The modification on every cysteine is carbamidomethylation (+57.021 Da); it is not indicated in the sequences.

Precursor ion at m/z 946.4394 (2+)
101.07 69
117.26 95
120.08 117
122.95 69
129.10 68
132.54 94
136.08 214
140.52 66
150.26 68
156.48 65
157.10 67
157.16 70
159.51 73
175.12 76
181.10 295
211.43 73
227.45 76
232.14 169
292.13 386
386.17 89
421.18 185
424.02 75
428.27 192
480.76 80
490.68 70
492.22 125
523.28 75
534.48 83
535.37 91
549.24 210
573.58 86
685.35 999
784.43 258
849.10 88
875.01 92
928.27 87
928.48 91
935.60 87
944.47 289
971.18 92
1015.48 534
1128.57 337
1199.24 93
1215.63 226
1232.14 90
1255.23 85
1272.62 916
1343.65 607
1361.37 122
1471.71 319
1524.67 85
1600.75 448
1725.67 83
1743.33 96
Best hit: YQEQAGSLACVPCPVGR (confident, 99%)
Mods: only the fixed ones; Precursor error: -3.9 ppm; Intensity explained: 60%; Cleavages seen: 10 of 16; Protein match: Thyroglobulin (TG, P01266); Species: Homo sapiens; Observed mass: 1890.864 Da; Order not fixed by the main ion series: Y1-Q2, G6-S7, A9-V11, P12-C13, P14-V15
Peak identities:
mz,ion
101.07,imm(Q)
129.10,int. VG-CO
136.08,imm(Y)
157.10,int. VG
175.12,y1
232.14,y2
292.13,b2
421.18,b3
428.27,y4
549.24,b4
685.35,y6
1015.48,y9
1128.57,y10
1272.62,y12
1343.65,y13
1471.71,y14
1600.75,y15

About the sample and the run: Sample origin: Homo sapiens. Which fragmentation method? HCD.